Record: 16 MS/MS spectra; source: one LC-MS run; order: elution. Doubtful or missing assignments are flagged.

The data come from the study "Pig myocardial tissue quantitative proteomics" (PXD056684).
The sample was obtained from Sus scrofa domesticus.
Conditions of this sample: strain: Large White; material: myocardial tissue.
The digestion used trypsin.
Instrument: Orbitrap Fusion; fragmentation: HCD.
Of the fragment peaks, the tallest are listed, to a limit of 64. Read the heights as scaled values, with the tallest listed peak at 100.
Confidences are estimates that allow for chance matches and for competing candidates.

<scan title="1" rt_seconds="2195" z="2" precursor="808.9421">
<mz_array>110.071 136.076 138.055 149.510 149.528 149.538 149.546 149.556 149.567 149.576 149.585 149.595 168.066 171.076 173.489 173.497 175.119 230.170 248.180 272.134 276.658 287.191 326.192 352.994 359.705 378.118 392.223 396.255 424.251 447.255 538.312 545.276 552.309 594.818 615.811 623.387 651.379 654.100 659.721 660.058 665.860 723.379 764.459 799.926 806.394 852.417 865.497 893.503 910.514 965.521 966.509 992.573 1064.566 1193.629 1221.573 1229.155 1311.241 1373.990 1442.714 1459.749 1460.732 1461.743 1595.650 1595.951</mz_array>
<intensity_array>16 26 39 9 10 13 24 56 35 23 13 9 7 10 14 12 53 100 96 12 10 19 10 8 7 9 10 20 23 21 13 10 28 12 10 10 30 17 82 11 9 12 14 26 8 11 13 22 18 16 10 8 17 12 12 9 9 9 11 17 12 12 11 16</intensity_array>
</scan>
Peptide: [TMT6plex]-GHQVIEVTAYNR as its M+1 isotope - almost certain
Formula: C68[13C]4H115N20[15N]O21
Annotated peaks:
| m/z | ion |
|---|---|
| 110.071 | immonium H |
| 136.076 | immonium Y |
| 175.119 | y1+ |
| 230.170 | whole tag |
| 272.134 | y2-NH3+ |
| 287.191 | b1+ |
| 396.255 | a2+ |
| 424.251 | b2+ |
| 447.255 | b6++ |
| 538.312 | b8-H2O++ |
| 552.309 | b3+ |
| 623.387 | a4+ |
| 651.379 | b4+ |
| 723.379 | y6+ |
| 764.459 | b5+ |
| 799.926 | parent-NH3++ |
| 852.417 | y7+ |
| 893.503 | b6+ |
| 992.573 | b7+ |
| 1064.566 | y9+ |

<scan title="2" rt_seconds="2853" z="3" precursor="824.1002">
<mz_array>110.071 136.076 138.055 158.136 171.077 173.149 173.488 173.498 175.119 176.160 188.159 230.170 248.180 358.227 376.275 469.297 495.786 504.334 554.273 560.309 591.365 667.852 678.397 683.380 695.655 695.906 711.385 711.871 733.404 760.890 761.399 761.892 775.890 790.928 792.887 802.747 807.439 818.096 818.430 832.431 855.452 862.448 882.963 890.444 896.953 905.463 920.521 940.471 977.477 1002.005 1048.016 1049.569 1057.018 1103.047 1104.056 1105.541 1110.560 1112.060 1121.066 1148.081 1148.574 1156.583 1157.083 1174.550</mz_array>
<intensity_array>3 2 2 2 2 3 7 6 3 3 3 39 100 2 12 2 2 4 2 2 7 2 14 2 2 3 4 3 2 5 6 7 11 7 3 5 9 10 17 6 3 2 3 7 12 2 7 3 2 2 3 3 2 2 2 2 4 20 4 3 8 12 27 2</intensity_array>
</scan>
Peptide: no confident match

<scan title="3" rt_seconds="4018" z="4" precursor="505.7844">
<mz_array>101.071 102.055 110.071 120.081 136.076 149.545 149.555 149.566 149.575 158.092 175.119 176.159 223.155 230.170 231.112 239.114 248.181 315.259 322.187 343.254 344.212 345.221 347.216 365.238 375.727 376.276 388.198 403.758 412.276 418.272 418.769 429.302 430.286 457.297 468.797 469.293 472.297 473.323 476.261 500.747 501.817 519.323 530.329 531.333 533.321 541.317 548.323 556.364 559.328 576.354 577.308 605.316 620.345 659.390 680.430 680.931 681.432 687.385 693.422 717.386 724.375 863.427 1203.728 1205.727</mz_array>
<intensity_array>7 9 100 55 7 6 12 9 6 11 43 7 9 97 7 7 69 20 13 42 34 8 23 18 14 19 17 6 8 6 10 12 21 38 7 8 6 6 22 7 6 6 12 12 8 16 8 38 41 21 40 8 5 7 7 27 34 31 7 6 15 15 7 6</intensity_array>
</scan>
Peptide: [TMT6plex]-NLVHIITHGE[Carbamidomethyl]EK[TMT6plex]D - about even; [TMT6plex]-NLVHIITH[Carbamidomethyl]GEEK[TMT6plex]D - less likely; [TMT6plex]-NLVHIITHGEEK[TMT6plex]D[Carbamidomethyl] - less likely
Too few site-determining ions to place the modification firmly.
Annotated peaks, taking the likeliest candidate:
| m/z | ion |
|---|---|
| 102.055 | immonium E |
| 110.071 | immonium H |
| 230.170 | whole tag |
| 344.212 | b1+ |
| 347.216 | b4++ |
| 403.758 | b5++ |
| 429.302 | a2+ |
| 457.297 | b2+ |
| 500.747 | y6++ |
| 501.817 | b7-H2O++ |
| 556.364 | b3+ |
| 620.345 | y3+ |
| 693.422 | b4+ |
| 724.375 | y10-NH3++ |
| 863.427 | y5+ |

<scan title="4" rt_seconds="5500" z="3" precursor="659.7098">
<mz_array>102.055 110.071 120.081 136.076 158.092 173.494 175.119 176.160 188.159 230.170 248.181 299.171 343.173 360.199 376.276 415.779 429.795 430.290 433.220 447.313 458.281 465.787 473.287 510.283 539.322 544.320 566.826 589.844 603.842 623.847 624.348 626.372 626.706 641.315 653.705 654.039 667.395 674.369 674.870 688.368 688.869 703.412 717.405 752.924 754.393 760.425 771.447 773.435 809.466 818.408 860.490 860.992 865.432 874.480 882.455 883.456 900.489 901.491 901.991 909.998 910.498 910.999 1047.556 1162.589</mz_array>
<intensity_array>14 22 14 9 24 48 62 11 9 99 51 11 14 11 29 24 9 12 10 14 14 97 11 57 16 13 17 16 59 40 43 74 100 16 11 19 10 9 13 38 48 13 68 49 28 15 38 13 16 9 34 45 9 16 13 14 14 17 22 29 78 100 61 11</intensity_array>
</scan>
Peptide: [TMT6plex]-K[Succinyl]K[TMT6plex]DFELNALNAR - highly likely
Formula: C82[13C]8H147N21[15N]2O26
Annotated peaks:
| m/z | ion |
|---|---|
| 102.055 | immonium E |
| 120.081 | immonium F |
| 158.092 | y1-NH3+ |
| 175.119 | y1+ |
| 230.170 | whole tag |
| 299.171 | internal LNA |
| 343.173 | y3-NH3+ |
| 360.199 | y3+ |
| 430.290 | a1+ |
| 458.281 | b1+ |
| 465.787 | b3++ |
| 473.287 | y4+ |
| 539.322 | b4++ |
| 544.320 | y5+ |
| 603.842 | b5++ |
| 653.705 | parent-H2O+++ |
| 654.039 | parent-NH3+++ |
| 717.405 | b7++ |
| 752.924 | b8++ |
| 760.425 | y11++ |
| 771.447 | y7+ |
| 809.466 | b9++ |
| 883.456 | y8-NH3+ |
| 900.489 | y8+ |
| 1047.556 | y9+ |
| 1162.589 | y10+ |

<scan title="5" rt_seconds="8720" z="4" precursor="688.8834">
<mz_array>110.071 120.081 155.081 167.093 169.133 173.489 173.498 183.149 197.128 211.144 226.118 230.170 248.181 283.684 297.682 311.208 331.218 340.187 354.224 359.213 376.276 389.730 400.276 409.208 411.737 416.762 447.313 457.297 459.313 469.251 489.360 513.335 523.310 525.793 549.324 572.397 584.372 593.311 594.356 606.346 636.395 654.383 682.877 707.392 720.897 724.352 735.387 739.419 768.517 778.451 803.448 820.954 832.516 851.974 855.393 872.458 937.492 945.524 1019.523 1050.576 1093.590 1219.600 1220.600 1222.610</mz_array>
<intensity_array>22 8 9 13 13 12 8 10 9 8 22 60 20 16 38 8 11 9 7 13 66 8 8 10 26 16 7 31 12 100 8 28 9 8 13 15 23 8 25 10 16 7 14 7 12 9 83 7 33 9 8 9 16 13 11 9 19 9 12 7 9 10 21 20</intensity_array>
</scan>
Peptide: [TMT6plex]-AVGHLDDLPGALSALSDLH[Carbamidomethyl]AHK[TMT6plex] - highly likely
Formula: C116[13C]8H200N32[15N]2O36
Annotated peaks:
| m/z | ion |
|---|---|
| 110.071 | immonium H |
| 155.081 | internal PG |
| 183.149 | internal LP-CO |
| 211.144 | internal LP |
| 226.118 | internal PGA |
| 230.170 | whole tag |
| 297.682 | b4++ |
| 354.224 | b5++ |
| 376.276 | y1+ |
| 389.730 | y4++ |
| 400.276 | b2+ |
| 411.737 | b6++ |
| 457.297 | b3+ |
| 469.251 | b7++ |
| 513.335 | y2+ |
| 525.793 | b8++ |
| 584.372 | y3+ |
| 594.356 | b4+ |
| 682.877 | y10++ |
| 739.419 | y11++ |
| 778.451 | y4+ |
| 803.448 | y13++ |
| 851.974 | y14++ |
| 937.492 | b7+ |
| 1050.576 | b8+ |
| 1093.590 | y7+ |

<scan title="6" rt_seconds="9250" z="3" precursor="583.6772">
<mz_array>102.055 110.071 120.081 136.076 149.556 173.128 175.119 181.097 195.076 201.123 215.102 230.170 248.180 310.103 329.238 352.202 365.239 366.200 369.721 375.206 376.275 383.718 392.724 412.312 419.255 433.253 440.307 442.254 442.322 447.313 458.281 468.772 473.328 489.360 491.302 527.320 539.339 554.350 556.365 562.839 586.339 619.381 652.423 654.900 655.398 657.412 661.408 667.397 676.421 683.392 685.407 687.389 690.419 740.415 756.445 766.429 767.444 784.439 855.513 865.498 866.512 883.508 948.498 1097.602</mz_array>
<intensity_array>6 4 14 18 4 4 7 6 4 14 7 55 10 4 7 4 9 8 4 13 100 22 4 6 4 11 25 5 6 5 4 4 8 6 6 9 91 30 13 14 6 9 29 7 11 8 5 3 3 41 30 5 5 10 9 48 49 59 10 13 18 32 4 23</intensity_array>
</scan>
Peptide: [TMT6plex]-PLNETVVDLYK[TMT6plex] - almost certain
Formula: C75[13C]8H135N15[15N]2O23
Annotated peaks:
| m/z | ion |
|---|---|
| 102.055 | immonium E |
| 136.076 | immonium Y |
| 173.128 | internal TV-CO |
| 201.123 | internal TV |
| 215.102 | internal VD |
| 230.170 | whole tag |
| 376.275 | y1+ |
| 412.312 | a2+ |
| 440.307 | b2+ |
| 539.339 | y2+ |
| 554.350 | b3+ |
| 652.423 | y3+ |
| 655.398 | a4+ |
| 683.392 | b4+ |
| 756.445 | a5+ |
| 766.429 | b5-H2O+ |
| 767.444 | y4+ |
| 784.439 | b5+ |
| 855.513 | a6+ |
| 865.498 | b6-H2O+ |
| 866.512 | y5+ |
| 883.508 | b6+ |
| 1097.602 | b8+ |

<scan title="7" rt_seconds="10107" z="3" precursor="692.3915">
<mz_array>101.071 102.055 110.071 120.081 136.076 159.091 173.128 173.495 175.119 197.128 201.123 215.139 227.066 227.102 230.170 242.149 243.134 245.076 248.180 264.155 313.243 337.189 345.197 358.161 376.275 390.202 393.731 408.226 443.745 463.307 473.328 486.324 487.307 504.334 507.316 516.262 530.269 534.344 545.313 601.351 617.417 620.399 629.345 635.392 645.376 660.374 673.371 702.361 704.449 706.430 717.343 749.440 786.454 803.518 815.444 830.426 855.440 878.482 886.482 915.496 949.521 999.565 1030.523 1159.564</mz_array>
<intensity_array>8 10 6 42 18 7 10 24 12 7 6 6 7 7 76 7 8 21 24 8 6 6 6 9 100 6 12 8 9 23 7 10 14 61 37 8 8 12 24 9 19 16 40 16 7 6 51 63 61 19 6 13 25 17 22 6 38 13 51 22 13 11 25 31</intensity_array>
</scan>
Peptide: [TMT6plex]-SK[Succinyl]QLEDELVSLQK[TMT6plex] - highly likely
Formula: C85[13C]8H157N19[15N]2O31
Annotated peaks:
| m/z | ion |
|---|---|
| 101.071 | immonium Q |
| 102.055 | immonium E |
| 230.170 | whole tag |
| 264.155 | b2-H2O++ |
| 337.189 | b3++ |
| 358.161 | internal LED |
| 376.275 | y1+ |
| 393.731 | b4++ |
| 486.324 | y2-H2O+ |
| 487.307 | y2-NH3+ |
| 504.334 | y2+ |
| 545.313 | b2+ |
| 617.417 | y3+ |
| 645.376 | a3+ |
| 673.371 | b3+ |
| 704.449 | y4+ |
| 786.454 | b4+ |
| 803.518 | y5+ |
| 915.496 | b5+ |
| 1030.523 | b6+ |
| 1159.564 | b7+ |

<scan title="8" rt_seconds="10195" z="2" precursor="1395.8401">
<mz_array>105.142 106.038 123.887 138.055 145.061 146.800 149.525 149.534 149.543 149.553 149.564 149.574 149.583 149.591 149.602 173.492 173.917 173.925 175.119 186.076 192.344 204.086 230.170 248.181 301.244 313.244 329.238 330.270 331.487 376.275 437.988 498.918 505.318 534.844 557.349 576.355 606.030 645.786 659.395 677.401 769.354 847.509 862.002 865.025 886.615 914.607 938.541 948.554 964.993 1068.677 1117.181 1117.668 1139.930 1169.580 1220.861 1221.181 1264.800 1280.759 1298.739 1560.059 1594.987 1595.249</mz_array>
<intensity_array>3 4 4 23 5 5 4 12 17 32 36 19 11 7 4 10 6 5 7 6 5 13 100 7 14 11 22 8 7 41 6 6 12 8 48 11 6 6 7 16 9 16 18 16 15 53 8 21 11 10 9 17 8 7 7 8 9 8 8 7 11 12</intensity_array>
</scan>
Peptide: [TMT6plex]-VLDK[TMT6plex]PGPPAGPLQITGLTAEK[TMT6plex] as its M+1 isotope - almost certain
Formula: C119[13C]12H220N27[15N]3O35
Annotated peaks:
| m/z | ion |
|---|---|
| 230.170 | whole tag |
| 301.244 | a1+ |
| 329.238 | b1+ |
| 376.275 | y1+ |
| 505.318 | y2+ |
| 557.349 | b3+ |
| 576.355 | y3+ |
| 659.395 | y4-H2O+ |
| 677.401 | y4+ |
| 847.509 | y6+ |
| 865.025 | b13++ |
| 886.615 | a4+ |
| 914.607 | b4+ |
| 938.541 | y17++ |
| 948.554 | y7+ |
| 1068.677 | b6+ |

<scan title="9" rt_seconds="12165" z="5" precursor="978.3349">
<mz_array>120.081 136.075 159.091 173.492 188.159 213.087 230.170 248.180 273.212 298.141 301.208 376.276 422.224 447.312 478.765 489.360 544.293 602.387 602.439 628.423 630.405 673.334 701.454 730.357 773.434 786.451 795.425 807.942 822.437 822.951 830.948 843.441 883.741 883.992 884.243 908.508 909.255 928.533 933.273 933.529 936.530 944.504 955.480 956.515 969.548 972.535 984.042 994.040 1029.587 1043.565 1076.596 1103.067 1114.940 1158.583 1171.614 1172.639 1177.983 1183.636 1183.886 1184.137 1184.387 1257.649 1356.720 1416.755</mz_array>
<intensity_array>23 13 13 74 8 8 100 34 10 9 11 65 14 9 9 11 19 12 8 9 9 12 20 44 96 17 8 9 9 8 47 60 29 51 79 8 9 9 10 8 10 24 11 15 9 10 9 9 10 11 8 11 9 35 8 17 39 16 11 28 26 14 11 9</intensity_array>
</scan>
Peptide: [TMT6plex]-AQDEGLLSDVVPFK[TMT6plex]VPGK[TMT6plex]DTVTQDN[Deamidated]GIRPSSLEQMAK[TMT6plex] - highly likely
Formula: C203[13C]16H360N50[15N]4O68S
Annotated peaks:
| m/z | ion |
|---|---|
| 120.081 | immonium F |
| 230.170 | whole tag |
| 273.212 | a1+ |
| 301.208 | b1+ |
| 376.276 | y1+ |
| 447.312 | y2+ |
| 544.293 | b3+ |
| 602.387 | internal PFK[TMT6plex] |
| 673.334 | b4+ |
| 701.454 | internal VPFK[TMT6plex] |
| 730.357 | b5+ |
| 773.434 | y12++ |
| 822.437 | y13-NH3++ |
| 830.948 | y13++ |
| 843.441 | b6+ |
| 944.504 | y22+++ |
| 1043.565 | b8+ |
| 1076.596 | b24+++ |
| 1103.067 | y18++ |
| 1114.940 | b25+++ |
| 1158.583 | b9+ |
| 1177.983 | y26+++ |
| 1257.649 | b10+ |
| 1356.720 | b11+ |

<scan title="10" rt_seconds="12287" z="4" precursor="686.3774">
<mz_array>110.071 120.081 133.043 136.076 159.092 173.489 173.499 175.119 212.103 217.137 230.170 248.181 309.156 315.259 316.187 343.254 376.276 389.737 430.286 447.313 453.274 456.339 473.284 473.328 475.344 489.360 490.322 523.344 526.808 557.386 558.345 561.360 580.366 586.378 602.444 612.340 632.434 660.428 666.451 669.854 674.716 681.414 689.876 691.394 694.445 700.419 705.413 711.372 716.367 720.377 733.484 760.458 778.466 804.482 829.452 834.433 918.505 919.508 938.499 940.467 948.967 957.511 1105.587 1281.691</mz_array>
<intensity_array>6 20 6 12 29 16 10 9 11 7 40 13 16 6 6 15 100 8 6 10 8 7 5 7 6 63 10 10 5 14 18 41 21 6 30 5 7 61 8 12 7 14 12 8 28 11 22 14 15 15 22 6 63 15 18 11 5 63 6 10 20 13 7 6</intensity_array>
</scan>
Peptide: [TMT6plex]-IITHPNFNGN[Deamidated]TLDNDIMLIK[TMT6plex] - about even; [TMT6plex]-IITHPNFN[Deamidated]GNTLDNDIMLIK[TMT6plex] - less likely
Too few site-determining ions to place the modification firmly.
Annotated peaks, taking the likeliest candidate:
| m/z | ion |
|---|---|
| 110.071 | immonium H |
| 120.081 | immonium F |
| 230.170 | whole tag |
| 315.259 | a1+ |
| 343.254 | b1+ |
| 376.276 | y1+ |
| 453.274 | b6++ |
| 456.339 | b2+ |
| 489.360 | y2+ |
| 526.808 | b7++ |
| 557.386 | b3+ |
| 602.444 | y3+ |
| 612.340 | b9++ |
| 666.451 | a4+ |
| 669.854 | b10++ |
| 694.445 | b4+ |
| 711.372 | b11-H2O++ |
| 720.377 | b11++ |
| 733.484 | y4+ |
| 834.433 | b13++ |
| 948.967 | b15++ |

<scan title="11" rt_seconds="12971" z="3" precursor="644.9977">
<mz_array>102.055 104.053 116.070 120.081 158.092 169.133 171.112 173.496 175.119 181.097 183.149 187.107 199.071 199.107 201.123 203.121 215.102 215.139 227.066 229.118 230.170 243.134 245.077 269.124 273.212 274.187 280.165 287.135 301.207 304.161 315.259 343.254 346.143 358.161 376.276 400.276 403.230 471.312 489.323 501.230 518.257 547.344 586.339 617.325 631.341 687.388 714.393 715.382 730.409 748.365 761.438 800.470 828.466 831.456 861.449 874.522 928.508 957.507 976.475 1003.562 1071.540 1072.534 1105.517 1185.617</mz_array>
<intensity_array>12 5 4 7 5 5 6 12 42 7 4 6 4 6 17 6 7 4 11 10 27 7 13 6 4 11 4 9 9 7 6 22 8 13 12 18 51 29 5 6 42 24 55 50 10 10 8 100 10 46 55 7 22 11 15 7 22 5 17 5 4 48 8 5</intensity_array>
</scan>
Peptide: [TMT6plex]-LQN[Deamidated]EIEDLMVDVER - almost certain
Formula: C79[13C]4H138N19[15N]O30S
Annotated peaks:
| m/z | ion |
|---|---|
| 102.055 | immonium E |
| 104.053 | immonium M |
| 158.092 | y1-NH3+ |
| 175.119 | y1+ |
| 187.107 | internal VD-CO |
| 201.123 | internal DL-CO |
| 215.102 | internal VD |
| 215.139 | internal EI-CO |
| 227.066 | internal N[Deamidated]E-H2O |
| 229.118 | internal DL |
| 230.170 | whole tag |
| 243.134 | internal EI |
| 245.077 | internal N[Deamidated]E |
| 287.135 | y2-NH3+ |
| 304.161 | y2+ |
| 315.259 | a1+ |
| 343.254 | b1+ |
| 346.143 | internal MVD |
| 358.161 | internal N[Deamidated]EI |
| 403.230 | y3+ |
| 471.312 | b2+ |
| 501.230 | y4-NH3+ |
| 518.257 | y4+ |
| 586.339 | b3+ |
| 617.325 | y5+ |
| 687.388 | a4+ |
| 715.382 | b4+ |
| 748.365 | y6+ |
| 800.470 | a5+ |
| 828.466 | b5+ |
| 861.449 | y7+ |
| 957.507 | b6+ |
| 976.475 | y8+ |
| 1072.534 | b7+ |
| 1105.517 | y9+ |
| 1185.617 | b8+ |

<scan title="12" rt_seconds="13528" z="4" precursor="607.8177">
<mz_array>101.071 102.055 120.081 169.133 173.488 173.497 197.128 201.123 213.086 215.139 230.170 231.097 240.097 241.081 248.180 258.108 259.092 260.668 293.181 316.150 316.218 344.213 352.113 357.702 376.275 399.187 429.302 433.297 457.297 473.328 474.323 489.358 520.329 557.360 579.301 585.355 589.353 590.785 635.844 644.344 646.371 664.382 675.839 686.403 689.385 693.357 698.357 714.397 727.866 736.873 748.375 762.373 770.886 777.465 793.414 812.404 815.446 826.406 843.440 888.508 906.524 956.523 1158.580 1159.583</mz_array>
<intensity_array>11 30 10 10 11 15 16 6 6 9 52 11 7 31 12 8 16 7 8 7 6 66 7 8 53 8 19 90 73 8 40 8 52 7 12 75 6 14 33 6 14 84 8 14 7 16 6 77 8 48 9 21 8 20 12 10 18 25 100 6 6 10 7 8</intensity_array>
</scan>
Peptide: no reliable match

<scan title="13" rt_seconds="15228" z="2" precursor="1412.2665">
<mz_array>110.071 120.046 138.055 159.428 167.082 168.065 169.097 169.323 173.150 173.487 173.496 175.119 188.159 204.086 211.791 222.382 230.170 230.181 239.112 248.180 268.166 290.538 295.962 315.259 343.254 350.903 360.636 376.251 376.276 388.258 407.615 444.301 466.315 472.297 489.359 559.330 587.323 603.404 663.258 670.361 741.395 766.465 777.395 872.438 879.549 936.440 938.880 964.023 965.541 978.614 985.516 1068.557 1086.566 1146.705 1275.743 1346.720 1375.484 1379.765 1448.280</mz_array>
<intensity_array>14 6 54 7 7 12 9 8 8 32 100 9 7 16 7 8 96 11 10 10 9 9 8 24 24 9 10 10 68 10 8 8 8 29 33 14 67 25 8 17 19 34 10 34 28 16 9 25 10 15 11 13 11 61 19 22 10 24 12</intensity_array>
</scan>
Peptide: [TMT6plex]-IEDM[Oxidation]AMLTFLHEPAVLYNLK[TMT6plex] as its M+1 isotope - about even; [TMT6plex]-IEDMAM[Oxidation]LTFLHEPAVLYNLK[TMT6plex] as its M+1 isotope - about even
Too few site-determining ions to place the modification firmly.
Annotated peaks, taking the likeliest candidate:
| m/z | ion |
|---|---|
| 110.071 | immonium H |
| 230.170 | whole tag |
| 268.166 | internal PAV |
| 315.259 | a1+ |
| 343.254 | b1+ |
| 376.276 | y1+ |
| 444.301 | a2+ |
| 472.297 | b2+ |
| 489.359 | y2+ |
| 559.330 | a3+ |
| 587.323 | b3+ |
| 603.404 | y3+ |
| 670.361 | b4-CH4SO+ |
| 741.395 | b5-CH4SO+ |
| 766.465 | y4+ |
| 872.438 | b6-CH4SO+ |
| 879.549 | y5+ |
| 936.440 | b6+ |
| 978.614 | y6+ |
| 985.516 | b7-CH4SO+ |
| 1086.566 | b8-CH4SO+ |
| 1146.705 | y8+ |
| 1275.743 | y9+ |
| 1346.720 | b10-CH4SO+ |
| 1379.765 | parent-CH4SO++ |

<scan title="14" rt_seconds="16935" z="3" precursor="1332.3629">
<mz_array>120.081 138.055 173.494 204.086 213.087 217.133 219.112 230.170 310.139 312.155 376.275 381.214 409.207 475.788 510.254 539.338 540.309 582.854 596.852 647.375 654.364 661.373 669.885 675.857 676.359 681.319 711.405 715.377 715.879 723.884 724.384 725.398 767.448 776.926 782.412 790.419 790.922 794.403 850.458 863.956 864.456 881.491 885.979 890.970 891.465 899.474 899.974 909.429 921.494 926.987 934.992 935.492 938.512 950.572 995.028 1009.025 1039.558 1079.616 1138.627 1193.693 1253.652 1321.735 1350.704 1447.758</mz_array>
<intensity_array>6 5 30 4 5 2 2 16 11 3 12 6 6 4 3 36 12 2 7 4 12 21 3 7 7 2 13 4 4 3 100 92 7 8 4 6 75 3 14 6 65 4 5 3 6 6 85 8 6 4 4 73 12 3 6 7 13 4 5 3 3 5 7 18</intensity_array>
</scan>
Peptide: [TMT6plex]-FDK[TMT6plex]TELDDNHMVVRNDGILQEVHHTSEK[TMT6plex] as its M+1 isotope - about even
Annotated peaks:
| m/z | ion |
|---|---|
| 120.081 | immonium F |
| 230.170 | whole tag |
| 376.275 | y1+ |
| 475.788 | b4++ |
| 540.309 | b5++ |
| 596.852 | b6++ |
| 654.364 | b7++ |
| 950.572 | b4+ |
| 1079.616 | b5+ |

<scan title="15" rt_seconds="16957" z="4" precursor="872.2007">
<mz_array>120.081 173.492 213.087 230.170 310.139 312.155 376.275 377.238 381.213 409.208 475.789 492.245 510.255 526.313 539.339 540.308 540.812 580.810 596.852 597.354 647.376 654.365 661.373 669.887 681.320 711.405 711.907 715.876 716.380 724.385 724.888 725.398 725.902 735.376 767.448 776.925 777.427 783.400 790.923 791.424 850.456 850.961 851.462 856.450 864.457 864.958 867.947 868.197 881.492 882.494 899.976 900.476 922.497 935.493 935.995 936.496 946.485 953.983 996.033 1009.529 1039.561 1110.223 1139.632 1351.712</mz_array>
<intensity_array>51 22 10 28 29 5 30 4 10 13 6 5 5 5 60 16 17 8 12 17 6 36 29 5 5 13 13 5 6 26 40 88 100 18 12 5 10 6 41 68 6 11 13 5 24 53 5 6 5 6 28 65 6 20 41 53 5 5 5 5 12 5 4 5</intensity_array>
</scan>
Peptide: [TMT6plex]-FSK[TMT6plex]EEIEQMFAAFPPDVTGNLDYK[TMT6plex], carrying a sodium ion in place of a proton (+21.982 Da) at an undetermined site - highly likely
Annotated peaks:
| m/z | ion |
|---|---|
| 120.081 | immonium F |
| 230.170 | whole tag |
| 376.275 | y1+ |
| 377.238 | b1+ |
| 475.789 | b4++ |
| 539.339 | y2+ |
| 540.308 | b5++ |
| 540.812 | b5++ 13C |
| 596.852 | b6++ |
| 597.354 | b6++ 13C |
| 654.365 | y3+ |
| 661.373 | b7++ |
| 725.398 | b8++ |
| 725.902 | b8++ 13C |
| 735.376 | y11++ |
| 767.448 | y4+ |
| 790.923 | b9++ |
| 791.424 | b9++ 13C |
| 864.457 | b10++ |
| 867.947 | parent-NH3++++ |
| 868.197 | parent-NH3++++ 13C |
| 881.492 | y5+ |
| 899.976 | b11++ |
| 935.493 | b12++ |
| 935.995 | b12++ 13C |
| 936.496 | b12++ 13C2 |
| 1039.561 | y7+ |

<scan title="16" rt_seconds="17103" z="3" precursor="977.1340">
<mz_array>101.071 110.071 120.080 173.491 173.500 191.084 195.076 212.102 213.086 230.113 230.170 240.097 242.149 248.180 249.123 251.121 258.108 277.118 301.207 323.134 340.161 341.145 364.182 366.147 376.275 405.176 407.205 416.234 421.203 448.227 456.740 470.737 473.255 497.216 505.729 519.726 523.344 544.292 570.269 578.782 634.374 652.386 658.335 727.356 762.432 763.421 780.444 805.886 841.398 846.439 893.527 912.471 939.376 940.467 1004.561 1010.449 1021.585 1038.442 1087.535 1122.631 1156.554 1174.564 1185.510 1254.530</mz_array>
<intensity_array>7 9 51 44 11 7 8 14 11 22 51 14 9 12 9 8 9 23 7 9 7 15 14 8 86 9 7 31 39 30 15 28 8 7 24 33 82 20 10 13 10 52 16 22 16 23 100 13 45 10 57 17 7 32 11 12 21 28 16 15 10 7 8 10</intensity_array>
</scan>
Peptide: [TMT6plex]-ADGANS[Phospho]NVFSMFEQTQIQEFK[TMT6plex] - almost certain
Formula: C120[13C]8H196N29[15N]2O43PS
Annotated peaks:
| m/z | ion |
|---|---|
| 101.071 | immonium Q |
| 120.080 | immonium F |
| 212.102 | internal QT-H2O |
| 230.113 | internal QT |
| 230.170 | whole tag |
| 240.097 | internal EQ-H2O |
| 242.149 | internal QI |
| 249.123 | internal FE-CO |
| 258.108 | internal EQ |
| 277.118 | internal FE |
| 301.207 | b1+ |
| 366.147 | internal FSM |
| 376.275 | y1+ |
| 405.176 | internal FEQ |
| 416.234 | b2+ |
| 473.255 | b3+ |
| 523.344 | y2+ |
| 544.292 | b4+ |
| 634.374 | y3-H2O+ |
| 652.386 | y3+ |
| 658.335 | b5+ |
| 727.356 | b6-H3PO4+ |
| 762.432 | y4-H2O+ |
| 763.421 | y4-NH3+ |
| 780.444 | y4+ |
| 841.398 | b7-H3PO4+ |
| 893.527 | y5+ |
| 939.376 | b7+ |
| 940.467 | b8-H3PO4+ |
| 1004.561 | y6-NH3+ |
| 1010.449 | a8+ |
| 1021.585 | y6+ |
| 1038.442 | b8+ |
| 1087.535 | b9-H3PO4+ |
| 1122.631 | y7+ |
| 1174.564 | b10-H3PO4+ |
| 1185.510 | b9+ |
| 1254.530 | b10-H2O+ |